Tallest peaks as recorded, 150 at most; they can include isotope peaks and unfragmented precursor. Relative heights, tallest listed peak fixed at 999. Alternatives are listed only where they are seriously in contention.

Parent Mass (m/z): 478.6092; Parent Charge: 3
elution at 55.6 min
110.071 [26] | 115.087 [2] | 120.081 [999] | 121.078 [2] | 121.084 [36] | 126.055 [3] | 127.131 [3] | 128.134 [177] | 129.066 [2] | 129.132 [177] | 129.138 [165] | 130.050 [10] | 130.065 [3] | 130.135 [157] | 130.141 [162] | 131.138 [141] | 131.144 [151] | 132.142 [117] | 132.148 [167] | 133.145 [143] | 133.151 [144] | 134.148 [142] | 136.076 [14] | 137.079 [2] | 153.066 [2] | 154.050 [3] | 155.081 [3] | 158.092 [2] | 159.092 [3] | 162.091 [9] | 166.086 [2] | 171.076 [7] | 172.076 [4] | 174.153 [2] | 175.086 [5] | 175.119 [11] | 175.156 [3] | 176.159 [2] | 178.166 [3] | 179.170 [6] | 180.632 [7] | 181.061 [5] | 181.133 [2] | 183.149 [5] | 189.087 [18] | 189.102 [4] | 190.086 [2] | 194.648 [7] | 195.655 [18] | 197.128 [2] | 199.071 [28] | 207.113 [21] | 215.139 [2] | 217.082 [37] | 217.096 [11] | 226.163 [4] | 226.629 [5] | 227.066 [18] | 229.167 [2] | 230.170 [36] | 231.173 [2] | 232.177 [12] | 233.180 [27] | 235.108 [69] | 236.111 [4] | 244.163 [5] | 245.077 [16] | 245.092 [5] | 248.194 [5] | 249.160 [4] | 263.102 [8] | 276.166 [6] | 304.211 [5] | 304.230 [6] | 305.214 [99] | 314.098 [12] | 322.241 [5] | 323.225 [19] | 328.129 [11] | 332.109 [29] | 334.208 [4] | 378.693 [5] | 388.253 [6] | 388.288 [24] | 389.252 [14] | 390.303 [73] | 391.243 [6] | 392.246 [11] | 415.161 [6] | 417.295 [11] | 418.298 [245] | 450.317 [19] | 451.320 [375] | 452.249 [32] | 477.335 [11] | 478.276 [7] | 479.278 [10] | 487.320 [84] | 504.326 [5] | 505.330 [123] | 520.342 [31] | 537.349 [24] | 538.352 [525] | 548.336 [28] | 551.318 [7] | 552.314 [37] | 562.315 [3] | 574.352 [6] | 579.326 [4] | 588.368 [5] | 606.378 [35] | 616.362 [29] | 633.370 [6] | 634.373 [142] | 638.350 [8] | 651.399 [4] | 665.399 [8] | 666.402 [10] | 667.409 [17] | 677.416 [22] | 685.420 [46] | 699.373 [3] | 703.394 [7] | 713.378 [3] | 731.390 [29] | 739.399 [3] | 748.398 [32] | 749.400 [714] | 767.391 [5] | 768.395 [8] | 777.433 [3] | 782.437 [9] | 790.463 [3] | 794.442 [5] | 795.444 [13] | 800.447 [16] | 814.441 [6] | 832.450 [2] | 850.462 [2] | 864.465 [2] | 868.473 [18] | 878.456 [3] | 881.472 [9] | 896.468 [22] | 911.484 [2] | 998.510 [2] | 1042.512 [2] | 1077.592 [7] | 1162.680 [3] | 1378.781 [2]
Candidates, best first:
* [+304.2071]-ISEDFSK[+304.2071] (prob. 99%)
PTMs: a TMTpro tag on the N-terminus and a TMTpro tag on K7
Formula: C52[13C]14H106N10[15N]4O20
Theoretical neutral mass: 1432.8059 Da
Mass error: -0.1 ppm
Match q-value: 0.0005
Residues the ladder does not order: none
Matched peaks: 120.081 = imm F, 121.084 = imm F isotope, 127.131 = reporter ion, 128.134 = reporter ion, 129.132 = reporter ion, 129.138 = reporter ion, 130.135 = reporter ion, 130.141 = reporter ion, 131.138 = reporter ion, 131.144 = reporter ion, 132.142 = reporter ion, 132.148 = reporter ion, 133.145 = reporter ion, 133.151 = reporter ion, 134.148 = reporter ion, 189.087 = internal SE-CO, 199.071 = internal SE-H2O, 207.113 = internal FS-CO, 217.082 = internal SE, 217.096 = internal FS-H2O, 226.163 = y1++, 227.066 = internal ED-H2O, 235.108 = internal FS, 236.111 = internal FS isotope, 245.077 = internal ED, 263.102 = internal DF, 305.214 = whole tag, 314.098 = internal SED-H2O, 332.109 = internal SED, 334.208 = y3-H2O++, 390.303 = a1+, 418.298 = b1+, 451.320 = y1+, 487.320 = b2-H2O+, 505.330 = b2+, 520.342 = y2-H2O+, 538.352 = y2+, 606.378 = a3+, 616.362 = b3-H2O+, 634.373 = b3+, 667.409 = y3-H2O+, 685.420 = y3+, 731.390 = b4-H2O+, 749.400 = b4+, 782.437 = y4-H2O+, 800.447 = y4+, 868.473 = a5+, 878.456 = b5-H2O+, 896.468 = b5+, 911.484 = y5-H2O+, 998.510 = y6-H2O+

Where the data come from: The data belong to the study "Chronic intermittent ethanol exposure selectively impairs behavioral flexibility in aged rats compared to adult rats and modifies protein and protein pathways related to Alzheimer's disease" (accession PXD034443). The sample analysed here came from Rattus norvegicus. The sample: material: hippocampus; time: aged (70 weeks old at start); tmt mix: ethanol gavage and water gavage rats; fraction: 1. Proteins were cut into peptides with trypsin. Instrument = Q Exactive HF.